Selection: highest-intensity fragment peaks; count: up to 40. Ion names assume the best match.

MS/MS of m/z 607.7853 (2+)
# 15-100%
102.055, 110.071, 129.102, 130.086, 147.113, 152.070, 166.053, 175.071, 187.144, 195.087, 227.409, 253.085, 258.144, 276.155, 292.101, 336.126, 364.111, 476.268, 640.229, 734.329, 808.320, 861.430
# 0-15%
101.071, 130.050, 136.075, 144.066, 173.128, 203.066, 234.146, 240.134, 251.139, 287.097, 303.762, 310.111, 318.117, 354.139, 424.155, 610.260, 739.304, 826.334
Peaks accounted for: [(102.06, "imm. E"), (110.07, "imm. H"), (129.10, "y1-H2O"), (130.09, "y1-NH3"), (147.11, "y1"), (195.09, "int HG"), (258.14, "y2-H2O"), (276.16, "y2"), (287.10, "int GND"), (336.13, "b3-H2O"), (354.14, "b3"), (424.16, "int HGND"), (476.27, "y4"), (640.23, "b6"), (739.30, "b7"), (808.32, "b8-H2O"), (826.33, "b8"), (861.43, "y8")]
Best match: DTHGNDVSLEK (almost certain, 99%)
Chemical formula: C49H79N15O21 | Monoisotopic mass: 1213.5575 Da | Bonds covered: 6 of 10 | Measured neutral mass: 1213.556 Da

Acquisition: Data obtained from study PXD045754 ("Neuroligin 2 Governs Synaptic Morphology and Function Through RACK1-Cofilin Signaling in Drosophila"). Sample source (organism): Drosophila melanogaster. The sample: extract: affinity pull-down. For digestion, trypsin was used. The mass spectrometer used was Q Exactive, with HCD as the fragmentation method.